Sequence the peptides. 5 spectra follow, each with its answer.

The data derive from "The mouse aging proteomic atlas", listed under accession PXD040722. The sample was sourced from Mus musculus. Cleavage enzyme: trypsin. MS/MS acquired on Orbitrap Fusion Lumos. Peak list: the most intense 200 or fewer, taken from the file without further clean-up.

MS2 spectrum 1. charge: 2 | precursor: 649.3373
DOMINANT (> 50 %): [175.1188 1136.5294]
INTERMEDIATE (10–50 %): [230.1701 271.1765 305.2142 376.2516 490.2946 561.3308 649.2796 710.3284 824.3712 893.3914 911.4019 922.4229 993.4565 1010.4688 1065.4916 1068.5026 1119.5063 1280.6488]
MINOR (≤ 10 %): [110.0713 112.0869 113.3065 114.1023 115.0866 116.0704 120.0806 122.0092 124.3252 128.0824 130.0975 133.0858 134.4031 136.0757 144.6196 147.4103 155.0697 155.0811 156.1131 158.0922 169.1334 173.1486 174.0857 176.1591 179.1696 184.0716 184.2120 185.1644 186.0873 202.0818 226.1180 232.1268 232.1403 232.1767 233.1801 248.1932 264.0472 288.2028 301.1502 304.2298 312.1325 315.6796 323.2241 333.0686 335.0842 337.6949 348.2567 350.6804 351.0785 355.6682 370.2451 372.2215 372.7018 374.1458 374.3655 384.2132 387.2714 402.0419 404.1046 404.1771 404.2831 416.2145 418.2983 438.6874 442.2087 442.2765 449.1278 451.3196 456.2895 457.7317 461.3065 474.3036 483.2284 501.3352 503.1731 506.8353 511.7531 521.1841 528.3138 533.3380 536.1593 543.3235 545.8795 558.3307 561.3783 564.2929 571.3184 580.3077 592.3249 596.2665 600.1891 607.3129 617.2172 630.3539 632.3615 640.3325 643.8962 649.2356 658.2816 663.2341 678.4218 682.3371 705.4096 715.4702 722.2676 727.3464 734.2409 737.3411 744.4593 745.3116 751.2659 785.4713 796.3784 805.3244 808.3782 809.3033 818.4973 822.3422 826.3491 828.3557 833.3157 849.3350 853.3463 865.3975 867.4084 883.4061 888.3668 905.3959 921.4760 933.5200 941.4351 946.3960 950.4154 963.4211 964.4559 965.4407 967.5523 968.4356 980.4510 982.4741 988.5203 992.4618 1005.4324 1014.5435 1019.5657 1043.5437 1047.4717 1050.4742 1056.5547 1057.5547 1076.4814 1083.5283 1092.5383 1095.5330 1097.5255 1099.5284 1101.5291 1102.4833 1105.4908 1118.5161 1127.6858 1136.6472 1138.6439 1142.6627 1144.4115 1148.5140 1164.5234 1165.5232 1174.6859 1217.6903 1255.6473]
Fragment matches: 175.12 [y1 +R]; 288.20 [y2 +I]; 387.27 [y3 +V]; 474.30 [y4 +S]; 737.34 [y6 +C[+45.9877]N]; 808.38 [y7 +A]; 922.42 [y8 +N]; 376.25 [b1 +[+304.2071]-A]; 490.29 [b2 +N]; 561.33 [b3 +A]; 710.33 [b4 +C[+45.9877]]; 824.37 [b5 +N]; 911.40 [b6 +S]; 1010.47 [b7 +V]; 158.09 [y1-NH3]; 271.18 [y2-NH3]; 370.25 [y3-NH3]; 456.29 [y4-H2O]; 571.32 [y5-NH3]; 905.40 [y8-NH3]; 543.32 [b3-H2O]; 893.39 [b6-H2O]; 992.46 [b7-H2O]; 348.26 [a1]; 533.34 [a3]; 682.34 [a4]; 796.38 [a5]; 883.41 [a6]; 982.47 [a7]; 640.33 [p-H2O²⁺]; 174.09 [internal NS-CO]; 184.07 [internal NS-H2O]; 186.09 [internal NA]; 202.08 [internal NS]; 264.05 [internal C[+45.9877]N]; 301.15 [internal NSV]; 333.07 [internal C[+45.9877]NS-H2O]; 335.08 [internal NAC[+45.9877]]; 351.08 [internal C[+45.9877]NS]; 449.13 [internal NAC[+45.9877]N]; 112.09 [immonium R-NH3]; 305.21 [cleaved tag]
Hits:
1. [+304.2071]-ANAC[+45.9877]NSVIR: 0.90
Observed mass: 1296.660 Da

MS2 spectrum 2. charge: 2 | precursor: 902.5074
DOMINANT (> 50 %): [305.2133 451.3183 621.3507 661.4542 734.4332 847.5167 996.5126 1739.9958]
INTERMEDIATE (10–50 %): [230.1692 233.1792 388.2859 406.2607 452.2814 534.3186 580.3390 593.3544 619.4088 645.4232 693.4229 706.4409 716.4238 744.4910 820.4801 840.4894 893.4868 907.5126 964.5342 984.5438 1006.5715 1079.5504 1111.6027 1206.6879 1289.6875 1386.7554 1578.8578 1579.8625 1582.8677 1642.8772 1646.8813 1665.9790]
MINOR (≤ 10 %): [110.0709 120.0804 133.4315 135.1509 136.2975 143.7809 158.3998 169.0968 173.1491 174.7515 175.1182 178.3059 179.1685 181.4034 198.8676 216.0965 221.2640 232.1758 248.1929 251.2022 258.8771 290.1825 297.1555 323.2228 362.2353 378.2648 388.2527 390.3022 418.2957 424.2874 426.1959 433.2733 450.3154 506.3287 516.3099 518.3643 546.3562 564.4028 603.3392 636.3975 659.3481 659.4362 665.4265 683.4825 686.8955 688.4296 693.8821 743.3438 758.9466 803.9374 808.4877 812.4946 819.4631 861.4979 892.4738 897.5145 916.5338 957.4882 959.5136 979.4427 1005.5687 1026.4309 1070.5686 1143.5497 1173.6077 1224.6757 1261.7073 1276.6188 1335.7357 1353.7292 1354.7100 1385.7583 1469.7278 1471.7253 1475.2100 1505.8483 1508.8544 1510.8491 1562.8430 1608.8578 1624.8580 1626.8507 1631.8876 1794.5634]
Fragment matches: 451.32 [y1 +K[+304.2071]]; 564.40 [y2 +I]; 661.45 [y3 +P]; 808.49 [y4 +M[+15.9949]]; 957.49 [y5 +C[+45.9877]]; 1070.57 [y6 +L]; 406.26 [b1 +[+304.2071]-T]; 534.32 [b2 +Q]; 621.35 [b3 +S]; 734.43 [b4 +I]; 847.52 [b5 +L]; 996.51 [b6 +C[+45.9877]]; 1143.55 [b7 +M[+15.9949]]; 744.49 [y4-CH4SO]; 893.49 [y5-CH4SO]; 1006.57 [y6-CH4SO]; 1206.69 [y8-CH4SO]; 516.31 [b2-H2O]; 603.34 [b3-H2O]; 716.42 [b4-H2O]; 1079.55 [b7-CH4SO]; 1289.69 [b9-CH4SO]; 378.26 [a1]; 506.33 [a2]; 593.35 [a3]; 706.44 [a4]; 305.21 [cleaved tag]; 135.15 [reporter]
Hits:
1. [+304.2071]-TQSILC[+45.9877]M[+15.9949]PIK[+304.2071]: 0.90
Observed mass: 1803.000 Da

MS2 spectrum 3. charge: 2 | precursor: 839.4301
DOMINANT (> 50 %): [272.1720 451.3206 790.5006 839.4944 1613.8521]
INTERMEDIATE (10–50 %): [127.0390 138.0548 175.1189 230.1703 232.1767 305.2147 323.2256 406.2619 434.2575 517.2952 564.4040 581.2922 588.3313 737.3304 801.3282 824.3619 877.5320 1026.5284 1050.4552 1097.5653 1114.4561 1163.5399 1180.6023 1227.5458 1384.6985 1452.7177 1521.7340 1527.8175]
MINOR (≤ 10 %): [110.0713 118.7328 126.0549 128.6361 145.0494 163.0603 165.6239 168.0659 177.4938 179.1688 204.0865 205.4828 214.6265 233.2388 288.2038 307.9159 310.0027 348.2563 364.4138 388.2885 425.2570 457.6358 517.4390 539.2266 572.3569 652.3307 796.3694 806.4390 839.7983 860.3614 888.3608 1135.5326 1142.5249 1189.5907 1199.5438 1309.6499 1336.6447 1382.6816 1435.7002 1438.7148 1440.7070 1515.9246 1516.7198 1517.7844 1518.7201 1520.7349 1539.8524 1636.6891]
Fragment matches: 451.32 [y1 +K[+304.2071]]; 564.40 [y2 +L]; 790.50 [y4 +PE]; 877.53 [y5 +S]; 1026.53 [y6 +C[+45.9877]]; 1097.57 [y7 +A]; 434.26 [b1 +[+304.2071]-E]; 581.29 [b2 +M[+15.9949]]; 652.33 [b3 +A]; 801.33 [b4 +C[+45.9877]]; 888.36 [b5 +S]; 1114.46 [b7 +PE]; 1227.55 [b8 +L]; 1180.60 [y8-CH4SO]; 517.30 [b2-CH4SO]; 588.33 [b3-CH4SO]; 737.33 [b4-CH4SO]; 824.36 [b5-CH4SO]; 1050.46 [b7-CH4SO]; 1163.54 [b8-CH4SO]; 406.26 [a1]; 860.36 [a5]; 1199.54 [a8]; 305.21 [cleaved tag]
Hits:
1. [+304.2071]-EM[+15.9949]AC[+45.9877]SPELK[+304.2071]: 0.90
Observed mass: 1676.846 Da

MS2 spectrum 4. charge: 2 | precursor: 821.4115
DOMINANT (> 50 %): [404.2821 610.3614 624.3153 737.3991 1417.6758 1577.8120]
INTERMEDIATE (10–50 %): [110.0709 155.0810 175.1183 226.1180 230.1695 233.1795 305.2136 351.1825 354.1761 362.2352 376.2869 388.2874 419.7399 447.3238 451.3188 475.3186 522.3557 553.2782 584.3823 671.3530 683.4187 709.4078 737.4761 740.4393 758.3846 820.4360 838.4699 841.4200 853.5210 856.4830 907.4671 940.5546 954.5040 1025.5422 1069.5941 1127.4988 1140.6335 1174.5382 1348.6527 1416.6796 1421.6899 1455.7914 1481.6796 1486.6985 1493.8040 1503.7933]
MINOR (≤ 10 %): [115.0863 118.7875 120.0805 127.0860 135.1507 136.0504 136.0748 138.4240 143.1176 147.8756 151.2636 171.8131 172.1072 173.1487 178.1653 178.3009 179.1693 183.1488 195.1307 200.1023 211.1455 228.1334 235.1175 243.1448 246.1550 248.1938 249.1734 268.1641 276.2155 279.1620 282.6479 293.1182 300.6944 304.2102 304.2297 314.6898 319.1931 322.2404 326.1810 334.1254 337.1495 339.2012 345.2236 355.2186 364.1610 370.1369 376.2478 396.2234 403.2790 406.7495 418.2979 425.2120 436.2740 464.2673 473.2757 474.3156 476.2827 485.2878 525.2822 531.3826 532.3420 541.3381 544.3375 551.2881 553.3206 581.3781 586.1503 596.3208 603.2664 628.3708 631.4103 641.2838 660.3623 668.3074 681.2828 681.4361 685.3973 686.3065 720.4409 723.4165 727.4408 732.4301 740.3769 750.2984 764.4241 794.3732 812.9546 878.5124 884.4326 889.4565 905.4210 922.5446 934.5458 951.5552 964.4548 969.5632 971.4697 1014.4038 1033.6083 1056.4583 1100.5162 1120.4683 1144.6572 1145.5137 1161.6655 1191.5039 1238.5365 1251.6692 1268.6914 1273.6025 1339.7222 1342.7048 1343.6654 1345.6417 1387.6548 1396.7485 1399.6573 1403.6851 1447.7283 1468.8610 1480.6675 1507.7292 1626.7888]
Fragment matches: 451.32 [y1 +K[+304.2071]]; 522.36 [y2 +A]; 671.35 [y3 +C[+45.9877]]; 758.38 [y4 +S]; 905.42 [y5 +M[+15.9949]]; 1238.54 [y8 +C[+45.9877]AL]; 404.28 [b1 +[+304.2071]-V]; 553.28 [b2 +C[+45.9877]]; 624.32 [b3 +A]; 737.40 [b4 +L]; 884.43 [b5 +M[+15.9949]]; 971.47 [b6 +S]; 1120.47 [b7 +C[+45.9877]]; 1191.50 [b8 +A]; 740.38 [y4-H2O]; 841.42 [y5-CH4SO]; 954.50 [y6-CH4SO]; 1025.54 [y7-CH4SO]; 1174.54 [y8-CH4SO]; 820.44 [b5-CH4SO]; 907.47 [b6-CH4SO]; 1056.46 [b7-CH4SO]; 1127.50 [b8-CH4SO]; 376.29 [a1]; 525.28 [a2]; 596.32 [a3]; 709.41 [a4]; 334.13 [internal C[+45.9877]AL]; 305.21 [cleaved tag]; 135.15 [reporter]
Hits:
1. [+304.2071]-VC[+45.9877]ALM[+15.9949]SC[+45.9877]AK[+304.2071]: 0.90
Observed mass: 1640.808 Da

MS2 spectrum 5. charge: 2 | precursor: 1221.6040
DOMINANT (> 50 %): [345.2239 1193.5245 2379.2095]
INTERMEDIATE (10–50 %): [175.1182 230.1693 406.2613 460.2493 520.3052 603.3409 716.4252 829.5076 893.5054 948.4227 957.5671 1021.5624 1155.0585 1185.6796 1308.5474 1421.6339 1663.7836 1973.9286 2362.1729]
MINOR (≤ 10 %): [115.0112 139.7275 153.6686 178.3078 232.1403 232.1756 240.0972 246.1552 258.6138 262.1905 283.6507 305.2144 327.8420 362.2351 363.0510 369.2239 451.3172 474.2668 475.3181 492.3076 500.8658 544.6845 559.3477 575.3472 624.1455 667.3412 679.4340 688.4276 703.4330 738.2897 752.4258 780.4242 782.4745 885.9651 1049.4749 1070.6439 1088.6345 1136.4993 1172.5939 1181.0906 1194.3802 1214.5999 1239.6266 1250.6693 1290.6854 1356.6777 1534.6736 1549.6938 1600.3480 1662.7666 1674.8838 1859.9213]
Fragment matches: 175.12 [y1 +R]; 232.14 [y2 +G]; 345.22 [y3 +I]; 460.25 [y4 +D]; 738.29 [y6 +C[+45.9877]E]; 948.42 [y8 +PI]; 1049.47 [y9 +T]; 1136.50 [y10 +S]; 1193.52 [y11 +G]; 1308.55 [y12 +D]; 1421.63 [y13 +L]; 1549.69 [y14 +Q]; 1662.77 [y15 +L]; 406.26 [b1 +[+304.2071]-T]; 520.31 [b2 +N]; 667.34 [b3 +M[+15.9949]]; 780.42 [b4 +L]; 893.51 [b5 +L]; 1021.56 [b6 +Q]; 603.34 [b3-CH4SO]; 716.43 [b4-CH4SO]; 829.51 [b5-CH4SO]; 957.57 [b6-CH4SO]; 1070.64 [b7-CH4SO]; 1185.68 [b8-CH4SO]; 492.31 [a2]; 752.43 [a4]; 305.21 [cleaved tag]
Hits:
1. [+304.2071]-TNM[+15.9949]LLQLDGSTPIC[+45.9877]EDIGR: 0.90
Observed mass: 2441.193 Da